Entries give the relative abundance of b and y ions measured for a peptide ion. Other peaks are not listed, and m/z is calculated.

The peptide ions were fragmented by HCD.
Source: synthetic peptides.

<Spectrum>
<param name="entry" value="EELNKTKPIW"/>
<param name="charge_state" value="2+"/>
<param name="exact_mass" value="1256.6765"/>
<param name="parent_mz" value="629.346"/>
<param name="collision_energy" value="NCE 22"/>
<mz_array>205.10 259.09 318.18 372.18 415.23 443.76 470.76 486.22 500.30 527.30 543.33 564.82 614.31 644.38 715.36 772.47 843.46 886.51 940.51 999.60 1053.59</mz_array>
<intensity_array>91 62 14 18 100 12 8 12 98 92 18 41 13 44 16 19 43 30 3 20 32</intensity_array>
<annotation>"y1" "b2" "y2" "b3" "y3" "y7^2" "b8^2" "b4" "y8^2" "b9^2" "y4" "y9^2" "b5" "y5" "b6" "y6" "b7" "y7" "b8" "y8" "b9"</annotation>
</Spectrum>

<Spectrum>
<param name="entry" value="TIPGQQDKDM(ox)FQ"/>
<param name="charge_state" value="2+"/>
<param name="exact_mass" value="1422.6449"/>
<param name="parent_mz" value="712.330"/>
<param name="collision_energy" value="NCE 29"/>
<mz_array>147.08 215.14 294.14 441.18 528.23 556.74 605.26 661.81 684.30 799.33 927.39 1055.45 1112.47 1130.51 1209.52 1277.58</mz_array>
<intensity_array>9 6 6 1 1 1 100 1 2 3 2 1 4 1 12 1</intensity_array>
<annotation>"y1" "b2" "y2" "y3" "y8^2" "y9^2" "y10^2" "y11^2" "y5" "y6" "y7" "y8" "y9" "b10" "y10" "b11"</annotation>
</Spectrum>

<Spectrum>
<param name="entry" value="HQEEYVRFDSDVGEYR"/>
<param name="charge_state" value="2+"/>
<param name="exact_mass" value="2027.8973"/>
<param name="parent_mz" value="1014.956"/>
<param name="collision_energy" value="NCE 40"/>
<mz_array>175.12 266.12 338.18 395.17 467.22 524.21 602.77 622.29 623.31 646.29 671.82 687.27 703.80 738.34 753.35 781.85 786.34 817.88 825.37 846.37 882.40 940.40 942.44 946.43 1087.47 1204.54 1406.60 1562.69 1691.73</mz_array>
<intensity_array>57 56 96 12 3 16 1 1 100 1 2 13 7 4 6 1 9 6 40 3 3 10 6 1 13 20 26 2 5</intensity_array>
<annotation>"y1" "b2" "y2" "b3" "y3" "b4" "b9^2" "y10^2" "y5" "b10^2" "y11^2" "b5" "b11^2" "y6" "y12^2" "b13^2" "b6" "y13^2" "y7" "b14^2" "y14^2" "y8" "b7" "y15^2" "y9" "b9" "b11" "b13" "b14"</annotation>
</Spectrum>

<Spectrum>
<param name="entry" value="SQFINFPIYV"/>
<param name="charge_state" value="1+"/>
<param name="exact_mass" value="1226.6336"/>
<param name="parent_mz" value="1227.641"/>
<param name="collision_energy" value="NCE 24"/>
<mz_array>216.10 281.15 363.17 476.25 491.29 590.29 638.35 737.36 752.40 834.41 865.48 947.50 1012.55 1110.56</mz_array>
<intensity_array>2 5 7 5 67 10 33 100 16 6 4 21 4 25</intensity_array>
<annotation>"b2" "y2" "b3" "b4" "y4" "b5" "y5" "b6" "y6" "b7" "y7" "b8" "y8" "b9"</annotation>
</Spectrum>

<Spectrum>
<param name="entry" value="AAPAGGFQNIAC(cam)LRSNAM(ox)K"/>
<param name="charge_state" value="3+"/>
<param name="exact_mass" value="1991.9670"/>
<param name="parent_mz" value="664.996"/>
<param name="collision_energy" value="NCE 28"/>
<mz_array>143.08 147.11 240.13 294.15 311.17 368.19 498.24 533.76 572.28 590.30 647.32 711.35 722.36 784.89 813.40 814.38 841.91 877.43 925.95 995.48 1066.51 1293.64</mz_array>
<intensity_array>7 3 8 2 4 3 1 5 1 4 5 13 2 9 21 4 100 57 42 2 6 1</intensity_array>
<annotation>"b2" "y1" "b3" "y2" "b4" "b5" "y8^2" "y9^2" "b7" "y10^2" "y11^2" "y12^2" "y6" "y13^2" "y14^2" "b9" "y15^2" "y16^2" "y17^2" "y8" "y9" "y11"</annotation>
</Spectrum>

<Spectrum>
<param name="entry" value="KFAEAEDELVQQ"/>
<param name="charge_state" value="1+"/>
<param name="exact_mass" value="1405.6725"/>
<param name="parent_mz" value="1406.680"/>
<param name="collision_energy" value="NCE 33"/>
<mz_array>147.08 275.14 276.17 347.21 374.20 476.25 547.29 676.33 791.36 860.40 920.40 1033.48 1132.55 1260.61</mz_array>
<intensity_array>3 11 6 12 4 19 20 41 73 3 71 100 92 25</intensity_array>
<annotation>"y1" "y2" "b2" "b3" "y3" "b4" "b5" "b6" "b7" "y7" "b8" "b9" "b10" "b11"</annotation>
</Spectrum>

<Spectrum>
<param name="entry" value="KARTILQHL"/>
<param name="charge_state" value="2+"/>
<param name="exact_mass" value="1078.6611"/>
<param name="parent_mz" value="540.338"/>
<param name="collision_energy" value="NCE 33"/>
<mz_array>132.10 269.16 342.23 356.24 406.26 474.79 570.37 683.46 724.44 811.51 948.57 951.57</mz_array>
<intensity_array>7 53 3 3 10 50 7 22 3 100 2 3</intensity_array>
<annotation>"y1" "y2" "b6^2" "b3" "b7^2" "b8^2" "b5" "b6" "y6" "b7" "b8" "y8"</annotation>
</Spectrum>

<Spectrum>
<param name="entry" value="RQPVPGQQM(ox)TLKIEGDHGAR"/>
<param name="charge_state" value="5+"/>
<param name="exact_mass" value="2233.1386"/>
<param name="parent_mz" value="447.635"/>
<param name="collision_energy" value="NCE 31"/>
<mz_array>175.12 191.61 220.62 241.15 246.16 285.17 303.18 306.65 328.17 371.17 382.21 382.22 427.71 440.24 448.56 481.29 491.25 491.76 548.30 552.94 555.26 585.29 598.82 612.28 672.34 736.37 741.33 828.91 854.41 982.51</mz_array>
<intensity_array>11 3 4 2 1 100 7 3 1 2 2 2 5 24 1 13 3 9 4 2 2 24 2 13 3 3 15 6 11 3</intensity_array>
<annotation>"y1" "b3^2" "y4^2" "b4^2" "y2" "b2" "y3" "y6^2" "y9^3" "y7^2" "b7^2" "b3" "y8^2" "y4" "y12^3" "b4" "y13^3" "y9^2" "y10^2" "y15^3" "y5" "y16^3" "y11^2" "y6" "y12^2" "y13^2" "y7" "y15^2" "y8" "y9"</annotation>
</Spectrum>

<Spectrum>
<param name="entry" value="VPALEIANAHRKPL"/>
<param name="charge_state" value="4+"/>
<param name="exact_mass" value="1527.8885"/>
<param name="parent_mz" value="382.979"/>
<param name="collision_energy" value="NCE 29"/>
<mz_array>132.10 197.13 229.15 268.17 302.85 325.71 340.54 357.25 361.23 381.25 418.25 453.77 477.28 510.29 510.31 513.35 574.83 623.38 631.37 650.41 666.89 721.45 835.49 906.53 1019.61 1148.65</mz_array>
<intensity_array>1 13 27 22 1 10 1 3 14 20 34 100 7 46 46 8 8 4 9 13 8 9 5 4 1 1</intensity_array>
<annotation>"y1" "b2" "y2" "b3" "y8^3" "y5^2" "y9^3" "y3" "y6^2" "b4" "y7^2" "y8^2" "y13^3" "b5" "y9^2" "y4" "y10^2" "b6" "y11^2" "y5" "y12^2" "y6" "y7" "y8" "y9" "y10"</annotation>
</Spectrum>

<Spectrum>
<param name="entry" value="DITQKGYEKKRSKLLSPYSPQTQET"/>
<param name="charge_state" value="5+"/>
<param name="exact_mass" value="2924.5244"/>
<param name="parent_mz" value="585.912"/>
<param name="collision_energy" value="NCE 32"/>
<mz_array>120.07 229.12 249.11 330.17 377.17 478.21 586.32 597.02 621.67 626.03 658.38 674.37 703.33 707.38 712.73 741.74 774.09 816.78 838.48 850.46 895.02 932.00 938.54 1068.59 1112.11</mz_array>
<intensity_array>100 30 8 5 1 4 63 4 23 32 9 4 8 4 21 44 6 8 5 4 4 3 11 3 6</intensity_array>
<annotation>"y1" "b2" "y2" "b3" "y3" "y4" "b5" "b15^3" "y16^3" "b16^3" "b17^3" "b11^2" "y6" "y18^3" "b18^3" "b19^3" "b20^3" "b21^3" "b14^2" "b22^3" "b15^2" "y16^2" "b16^2" "b18^2" "b19^2"</annotation>
</Spectrum>